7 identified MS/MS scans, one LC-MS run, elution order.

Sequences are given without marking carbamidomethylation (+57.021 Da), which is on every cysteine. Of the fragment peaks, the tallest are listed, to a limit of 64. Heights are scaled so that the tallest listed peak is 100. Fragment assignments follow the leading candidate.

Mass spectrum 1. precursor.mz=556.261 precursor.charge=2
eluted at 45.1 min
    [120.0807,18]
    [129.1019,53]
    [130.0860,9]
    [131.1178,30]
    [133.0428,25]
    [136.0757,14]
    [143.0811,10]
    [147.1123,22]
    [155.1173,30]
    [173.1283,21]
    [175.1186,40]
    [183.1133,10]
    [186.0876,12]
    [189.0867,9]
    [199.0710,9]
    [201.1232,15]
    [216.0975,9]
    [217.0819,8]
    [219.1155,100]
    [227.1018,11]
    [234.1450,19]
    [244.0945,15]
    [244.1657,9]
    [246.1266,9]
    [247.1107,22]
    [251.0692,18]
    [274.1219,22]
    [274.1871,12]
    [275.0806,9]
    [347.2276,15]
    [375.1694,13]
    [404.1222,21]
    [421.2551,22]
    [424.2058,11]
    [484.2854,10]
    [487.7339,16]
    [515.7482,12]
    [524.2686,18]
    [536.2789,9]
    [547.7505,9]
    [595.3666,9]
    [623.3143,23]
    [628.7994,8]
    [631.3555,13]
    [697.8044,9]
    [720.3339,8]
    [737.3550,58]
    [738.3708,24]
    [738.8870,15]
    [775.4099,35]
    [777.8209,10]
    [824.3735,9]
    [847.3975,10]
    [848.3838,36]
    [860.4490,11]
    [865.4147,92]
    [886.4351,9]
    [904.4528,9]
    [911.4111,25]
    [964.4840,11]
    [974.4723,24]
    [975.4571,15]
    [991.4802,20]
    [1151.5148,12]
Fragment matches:
ion	m/z
imm(F)	120.0807
y1	175.1186
b2-CH4SO	183.1133
a2	219.1155
b2	247.1107
y2	274.1871
b3	375.1694
y3	421.2551
y7-H2O^2	424.2058
y4	536.2789
prec-NH3^2	547.7505
y5	623.3143
y6-NH3	720.3339
y6	737.3550
y7-H2O	847.3975
y7-NH3	848.3838
y7	865.4147
y8	964.4840
Assignment: M[Oxidation]VQNSDFVR (99%)
Calculated monoisotopic mass: 1110.5128 Da
Matched intensity: 41%
Bonds covered: 8 of 8
Likely interfering peptide: LCNECSEGSFHLSK (3+), giving y1 147.1123, y2 234.1450, b2 274.1219, y3 347.2276, y4 484.2854, y5 631.3555, y7 775.4099, y8 904.4528, y9 991.4802, y10 1151.5148

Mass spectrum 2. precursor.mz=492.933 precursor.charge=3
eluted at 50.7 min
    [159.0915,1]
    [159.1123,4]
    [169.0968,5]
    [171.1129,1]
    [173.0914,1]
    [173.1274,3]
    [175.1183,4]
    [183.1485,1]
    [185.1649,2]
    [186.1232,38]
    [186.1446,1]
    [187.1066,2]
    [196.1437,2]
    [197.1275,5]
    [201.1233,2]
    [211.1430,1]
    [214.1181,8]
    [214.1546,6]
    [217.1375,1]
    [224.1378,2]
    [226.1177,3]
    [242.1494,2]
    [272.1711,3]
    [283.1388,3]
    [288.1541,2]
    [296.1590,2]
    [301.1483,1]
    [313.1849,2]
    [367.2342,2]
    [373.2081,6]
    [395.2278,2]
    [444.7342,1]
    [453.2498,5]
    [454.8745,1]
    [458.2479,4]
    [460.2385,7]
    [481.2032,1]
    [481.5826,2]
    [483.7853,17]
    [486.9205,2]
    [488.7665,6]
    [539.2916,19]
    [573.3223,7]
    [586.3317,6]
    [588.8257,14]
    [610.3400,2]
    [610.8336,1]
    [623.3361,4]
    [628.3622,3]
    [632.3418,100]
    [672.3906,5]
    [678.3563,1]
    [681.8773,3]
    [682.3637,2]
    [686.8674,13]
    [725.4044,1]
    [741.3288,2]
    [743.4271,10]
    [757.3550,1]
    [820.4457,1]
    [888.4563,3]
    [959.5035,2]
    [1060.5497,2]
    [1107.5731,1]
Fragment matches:
ion	m/z
internal-VS-CO	159.1123
internal-VS-H2O	169.0968
internal-LG	171.1129
internal-TA	173.0914
internal-VT-CO	173.1274
y1	175.1183
internal-PL-CO	183.1485
a2	186.1232
internal-VS	187.1066
internal-VT	201.1233
internal-PL	211.1430
b2	214.1181
b3-H2O	283.1388
internal-SVT	288.1541
b3	301.1483
y8-NH3^2	444.7342
y8^2	453.2498
y9^2	488.7665
y10^2	539.2916
y6	586.3317
y11^2	588.8257
y12-H2O^2	623.3361
y12^2	632.3418
y13^2	681.8773
y7-NH3	725.4044
y9-NH3	959.5035
y10-NH3	1060.5497
Assignment: NVSVTAYRPLGGSR (99%)
Calculated monoisotopic mass: 1475.7845 Da
Matched intensity: 65%
Bonds covered: 8 of 13
Likely interfering peptide: QLAVISPEK (2+), giving b2 242.1494, b3 313.1849, y3 373.2081, y4 460.2385, y5 573.3223, y6 672.3906, y7 743.4271

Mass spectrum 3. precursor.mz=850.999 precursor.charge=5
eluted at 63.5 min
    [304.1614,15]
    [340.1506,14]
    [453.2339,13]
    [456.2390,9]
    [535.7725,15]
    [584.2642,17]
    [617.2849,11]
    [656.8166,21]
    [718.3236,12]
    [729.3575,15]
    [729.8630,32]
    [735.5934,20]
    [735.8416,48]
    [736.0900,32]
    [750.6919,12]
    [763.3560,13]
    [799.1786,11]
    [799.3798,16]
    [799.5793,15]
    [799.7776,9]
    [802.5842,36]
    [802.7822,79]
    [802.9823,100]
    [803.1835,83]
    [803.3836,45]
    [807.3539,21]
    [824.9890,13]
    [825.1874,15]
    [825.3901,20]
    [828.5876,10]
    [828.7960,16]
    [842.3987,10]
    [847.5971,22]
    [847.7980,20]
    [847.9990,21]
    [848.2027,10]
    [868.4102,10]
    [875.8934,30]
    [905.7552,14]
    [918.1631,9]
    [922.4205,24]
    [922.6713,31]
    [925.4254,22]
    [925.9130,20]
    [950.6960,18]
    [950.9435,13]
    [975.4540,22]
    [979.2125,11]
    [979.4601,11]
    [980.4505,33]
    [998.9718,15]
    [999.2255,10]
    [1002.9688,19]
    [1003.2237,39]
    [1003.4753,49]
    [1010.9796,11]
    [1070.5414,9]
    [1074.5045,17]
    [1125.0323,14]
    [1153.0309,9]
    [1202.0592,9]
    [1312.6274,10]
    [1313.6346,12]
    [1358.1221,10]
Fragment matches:
ion	m/z
y2	304.1614
b3	340.1506
b4	453.2339
y8^2	456.2390
y15^3	584.2642
y16^3	617.2849
b11^2	656.8166
y36^5	802.5842
y36^5 13C	802.7822
y36^5 13C2	802.9823
y36^5 13C3	803.1835
y14^2	807.3539
prec-NH3^5	847.5971
prec-NH3^5 13C	847.7980
prec-NH3^5 13C2	847.9990
prec-NH3^5 13C3	848.2027
y15^2	875.8934
y16^2	925.4254
y27^3	980.4505
y20^2	1074.5045
y21^2	1125.0323
b11	1312.6274
b11 13C	1313.6346
Assignment: [Acetyl]-AEPLLSEHQHQPQTSNYTGAAVVHEEQNSDRPPGAEER (90%)
Calculated monoisotopic mass: 4249.9649 Da
Matched intensity: 46%
Bonds covered: 11 of 37

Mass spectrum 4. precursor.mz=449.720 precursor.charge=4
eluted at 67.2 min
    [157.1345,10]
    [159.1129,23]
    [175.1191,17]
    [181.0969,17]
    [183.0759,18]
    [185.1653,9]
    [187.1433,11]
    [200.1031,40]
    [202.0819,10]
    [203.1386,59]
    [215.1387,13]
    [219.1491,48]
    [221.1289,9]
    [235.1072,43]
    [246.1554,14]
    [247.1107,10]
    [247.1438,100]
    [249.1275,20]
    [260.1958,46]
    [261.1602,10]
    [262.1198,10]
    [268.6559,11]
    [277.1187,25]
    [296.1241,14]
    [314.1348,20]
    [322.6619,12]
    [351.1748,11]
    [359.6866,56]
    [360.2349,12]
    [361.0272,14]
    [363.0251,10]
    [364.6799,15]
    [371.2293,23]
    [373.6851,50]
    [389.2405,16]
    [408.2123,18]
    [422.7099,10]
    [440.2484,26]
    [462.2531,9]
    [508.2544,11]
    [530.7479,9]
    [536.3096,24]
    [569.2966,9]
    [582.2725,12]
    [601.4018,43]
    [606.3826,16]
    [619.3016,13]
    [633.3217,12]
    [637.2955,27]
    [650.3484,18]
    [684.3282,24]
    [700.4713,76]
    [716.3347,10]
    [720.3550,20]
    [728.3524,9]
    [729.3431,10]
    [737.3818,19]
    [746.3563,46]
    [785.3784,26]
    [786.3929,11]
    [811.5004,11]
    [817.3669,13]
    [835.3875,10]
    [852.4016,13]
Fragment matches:
ion	m/z
y2	260.1958
y4^2	268.6559
internal-PTD-H2O	296.1241
internal-PTD	314.1348
b6-H2O^2	364.6799
y3-H2O	371.2293
b6^2	373.6851
y3	389.2405
y4	536.3096
b5-NH3	582.2725
y11-NH3^2	619.3016
y5-NH3	633.3217
y5	650.3484
y6-NH3	720.3550
b6-H2O	728.3524
b6-NH3	729.3431
y6	737.3818
b6	746.3563
y7-NH3	835.3875
y7	852.4016
Assignment: KHFEGFPTDSNFELK (99%)
Calculated monoisotopic mass: 1794.8577 Da
Matched intensity: 29%
Bonds covered: 7 of 14

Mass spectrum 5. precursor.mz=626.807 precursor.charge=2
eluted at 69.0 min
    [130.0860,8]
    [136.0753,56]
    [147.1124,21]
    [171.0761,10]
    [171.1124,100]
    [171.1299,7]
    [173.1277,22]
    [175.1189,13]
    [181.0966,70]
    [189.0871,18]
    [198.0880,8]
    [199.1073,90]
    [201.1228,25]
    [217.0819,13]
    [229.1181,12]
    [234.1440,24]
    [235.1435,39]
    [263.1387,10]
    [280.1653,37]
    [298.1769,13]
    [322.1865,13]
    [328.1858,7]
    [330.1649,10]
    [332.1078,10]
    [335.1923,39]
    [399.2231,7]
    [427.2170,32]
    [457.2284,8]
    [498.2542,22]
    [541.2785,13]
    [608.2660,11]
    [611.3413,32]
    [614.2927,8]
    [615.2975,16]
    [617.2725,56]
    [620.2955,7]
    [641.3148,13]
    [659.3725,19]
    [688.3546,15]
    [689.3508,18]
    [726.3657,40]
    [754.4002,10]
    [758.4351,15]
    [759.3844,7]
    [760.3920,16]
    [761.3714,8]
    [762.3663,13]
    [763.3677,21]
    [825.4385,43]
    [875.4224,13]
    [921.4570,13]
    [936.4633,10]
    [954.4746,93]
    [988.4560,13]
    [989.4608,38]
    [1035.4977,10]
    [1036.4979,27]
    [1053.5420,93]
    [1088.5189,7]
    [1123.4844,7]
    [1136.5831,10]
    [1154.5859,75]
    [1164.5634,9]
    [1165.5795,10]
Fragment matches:
ion	m/z
y1-NH3	130.0860
imm(Y)	136.0753
y1	147.1124
a2	189.0871
b2	217.0819
b3	332.1078
y6	659.3725
y7	758.4351
y10	1165.5795
Assignment: SEDYVDIVQGK (85%)
Calculated monoisotopic mass: 1251.5983 Da
Matched intensity: 11%
Bonds covered: 6 of 10

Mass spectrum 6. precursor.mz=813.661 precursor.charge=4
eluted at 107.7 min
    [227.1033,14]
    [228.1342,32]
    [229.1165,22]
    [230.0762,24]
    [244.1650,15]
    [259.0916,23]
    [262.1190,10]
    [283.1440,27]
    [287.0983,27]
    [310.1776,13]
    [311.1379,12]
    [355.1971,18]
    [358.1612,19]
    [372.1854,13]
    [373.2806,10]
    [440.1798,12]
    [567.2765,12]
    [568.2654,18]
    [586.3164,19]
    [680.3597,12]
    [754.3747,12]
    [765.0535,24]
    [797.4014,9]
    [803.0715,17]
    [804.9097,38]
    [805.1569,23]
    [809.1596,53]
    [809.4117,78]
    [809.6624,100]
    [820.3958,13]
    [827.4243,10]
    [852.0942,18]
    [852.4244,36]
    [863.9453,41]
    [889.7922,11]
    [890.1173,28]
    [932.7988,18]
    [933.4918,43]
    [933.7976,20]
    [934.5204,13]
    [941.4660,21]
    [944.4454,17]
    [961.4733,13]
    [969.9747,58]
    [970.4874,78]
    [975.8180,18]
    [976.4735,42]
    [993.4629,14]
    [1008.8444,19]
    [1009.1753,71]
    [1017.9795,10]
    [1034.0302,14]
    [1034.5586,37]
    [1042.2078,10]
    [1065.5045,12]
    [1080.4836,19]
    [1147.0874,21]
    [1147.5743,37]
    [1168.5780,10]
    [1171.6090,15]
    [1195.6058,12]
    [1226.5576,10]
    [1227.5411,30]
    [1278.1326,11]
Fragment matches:
ion	m/z
internal-PE	227.1033
b2	228.1342
internal-VE	229.1165
internal-EE	259.0916
internal-FN	262.1190
b3-NH3	310.1776
internal-PEK	355.1971
internal-VEE	358.1612
y3	373.2806
b5-H2O	567.2765
b5-NH3	568.2654
y11^2	586.3164
b6-H2O	680.3597
b13-H2O^2	754.3747
y21^3	765.0535
y22^3	803.0715
prec-H2O^4	809.1596
prec-NH3^4	809.4117
prec-NH3^4 13C	809.6624
b7-H2O	827.4243
y23^3	852.0942
y23^3 13C	852.4244
y16^2	863.9453
y24^3	889.7922
y25^3	932.7988
b8-H2O	941.4660
y18-NH3^2	961.4733
y18^2	969.9747
y26^3	975.8180
b17^2	976.4735
y27^3	1008.8444
y19^2	1034.0302
y10	1034.5586
y21^2	1147.0874
y11	1171.6090
y22-NH3^2	1195.6058
Assignment: QVVEEIFNPEKPDPTDIEHTSSGLTDLLK (99%)
Calculated monoisotopic mass: 3250.6245 Da
Matched intensity: 59%
Bonds covered: 14 of 28

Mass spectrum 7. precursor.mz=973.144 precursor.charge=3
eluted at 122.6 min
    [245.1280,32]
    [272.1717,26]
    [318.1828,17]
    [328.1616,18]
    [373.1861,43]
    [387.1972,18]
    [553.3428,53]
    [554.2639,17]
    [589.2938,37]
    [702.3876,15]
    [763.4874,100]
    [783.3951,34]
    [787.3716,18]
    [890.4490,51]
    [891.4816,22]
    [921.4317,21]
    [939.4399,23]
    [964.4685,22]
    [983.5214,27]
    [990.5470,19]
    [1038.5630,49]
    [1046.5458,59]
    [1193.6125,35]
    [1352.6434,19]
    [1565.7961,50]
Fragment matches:
ion	m/z
internal-PF	245.1280
b3	318.1828
internal-PFQ	373.1861
y5	589.2938
y6	702.3876
y14^2	783.3951
y8	890.4490
b9-H2O	921.4317
b9	939.4399
y10	1046.5458
y11	1193.6125
b14	1352.6434
y14	1565.7961
Assignment: FGLYSGLSNPASSAPFQFGVSTLGQQEK (90%)
Calculated monoisotopic mass: 2916.4294 Da
Matched intensity: 53%
Bonds covered: 8 of 27

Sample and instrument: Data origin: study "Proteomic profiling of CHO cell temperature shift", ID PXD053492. The sample material stems from Cricetulus griseus. The sample: strain: CHO-K1 (monoclonal antibody producing); material: cells; medium: SFM-II; treatment: 37 °C (no shift). Enzyme used for proteolysis: trypsin. Instrument: Orbitrap Eclipse, HCD.